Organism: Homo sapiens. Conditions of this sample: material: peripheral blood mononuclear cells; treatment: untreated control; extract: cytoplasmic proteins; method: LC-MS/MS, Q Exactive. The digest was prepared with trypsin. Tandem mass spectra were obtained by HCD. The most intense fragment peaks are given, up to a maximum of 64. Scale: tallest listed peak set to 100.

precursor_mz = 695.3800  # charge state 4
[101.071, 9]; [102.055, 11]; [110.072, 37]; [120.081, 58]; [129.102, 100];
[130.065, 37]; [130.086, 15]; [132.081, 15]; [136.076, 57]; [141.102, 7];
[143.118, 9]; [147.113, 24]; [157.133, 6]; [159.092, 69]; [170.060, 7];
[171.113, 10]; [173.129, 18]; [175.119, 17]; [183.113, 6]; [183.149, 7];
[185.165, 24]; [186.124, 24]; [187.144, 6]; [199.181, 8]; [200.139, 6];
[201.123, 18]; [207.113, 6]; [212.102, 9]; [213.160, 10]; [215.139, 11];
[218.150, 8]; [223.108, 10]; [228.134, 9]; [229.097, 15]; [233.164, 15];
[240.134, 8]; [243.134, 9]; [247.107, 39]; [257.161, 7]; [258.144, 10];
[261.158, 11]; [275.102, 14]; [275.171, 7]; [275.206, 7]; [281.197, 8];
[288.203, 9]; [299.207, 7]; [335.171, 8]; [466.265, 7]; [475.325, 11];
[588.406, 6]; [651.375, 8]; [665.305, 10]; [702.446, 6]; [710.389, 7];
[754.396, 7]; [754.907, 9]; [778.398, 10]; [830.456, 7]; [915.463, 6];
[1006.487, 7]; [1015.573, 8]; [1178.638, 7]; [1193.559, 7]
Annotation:
147.11  y1
275.17  y2
830.46  y7
1015.57  y9
1178.64  y10
754.40  y13 2+
186.12  b2
299.21  b3
651.38  b7
129.10  y1-H2O
130.09  y1-NH3
257.16  y2-H2O
258.14  y2-NH3
281.20  b3-H2O
141.10  b3-H2O 2+
466.27  internal-PGPTL
101.07  immonium Q
102.06  immonium E
136.08  immonium Y
159.09  immonium W
Shortlist:
- GKLPGPTLWASYSLEYGKAELEIQK | 90%
Theoretical neutral mass: 2777.4640 Da
Precursor error: +9.7 ppm
Bond coverage: 9 of 24
Protein's organism: Homo sapiens
Order not fixed by the main ion series: G1-K2, P4-T7, L8-Y12, S13-E15, G17-K18, A19-I23